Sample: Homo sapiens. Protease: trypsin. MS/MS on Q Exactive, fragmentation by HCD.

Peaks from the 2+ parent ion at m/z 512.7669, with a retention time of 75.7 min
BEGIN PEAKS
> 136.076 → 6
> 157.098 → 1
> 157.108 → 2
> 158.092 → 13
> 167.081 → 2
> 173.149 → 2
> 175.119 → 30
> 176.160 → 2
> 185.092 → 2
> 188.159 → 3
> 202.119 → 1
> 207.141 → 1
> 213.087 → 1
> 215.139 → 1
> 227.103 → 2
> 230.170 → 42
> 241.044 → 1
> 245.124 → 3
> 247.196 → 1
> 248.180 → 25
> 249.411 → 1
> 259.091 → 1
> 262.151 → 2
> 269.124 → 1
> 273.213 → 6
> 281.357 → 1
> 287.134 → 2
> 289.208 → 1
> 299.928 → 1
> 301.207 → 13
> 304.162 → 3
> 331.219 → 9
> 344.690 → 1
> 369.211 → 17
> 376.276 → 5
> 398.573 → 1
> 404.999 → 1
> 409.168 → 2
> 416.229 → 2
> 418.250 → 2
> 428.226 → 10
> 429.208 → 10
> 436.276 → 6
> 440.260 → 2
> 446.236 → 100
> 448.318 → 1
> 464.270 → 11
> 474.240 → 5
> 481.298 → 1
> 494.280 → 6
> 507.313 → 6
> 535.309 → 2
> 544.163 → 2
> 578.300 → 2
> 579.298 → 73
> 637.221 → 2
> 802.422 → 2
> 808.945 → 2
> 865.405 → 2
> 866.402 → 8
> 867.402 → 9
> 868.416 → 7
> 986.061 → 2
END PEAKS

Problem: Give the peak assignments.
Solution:
136.08: immonium Y
157.10: PS-CO internal
157.11: y1-H2O
158.09: y1-NH3
167.08: PS-H2O internal
175.12: y1
185.09: PS internal
213.09: DP internal
230.17: cleaved tag
245.12: y2-NH3
262.15: y2
273.21: a1
301.21: b1
428.23: y4-H2O
429.21: y4-NH3
436.28: a2
446.24: y4
464.27: b2
579.30: b3

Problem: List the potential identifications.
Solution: [TMT6plex]-AYDPSSR
Est. probability: 0.85
Other possibilities: none

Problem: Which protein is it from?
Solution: Scavenger receptor cysteine-rich domain-containing protein DMBT1 (DMBT1, Q9UGM3), residues 2367 to 2373.

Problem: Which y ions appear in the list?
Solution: y1, y2 and y4.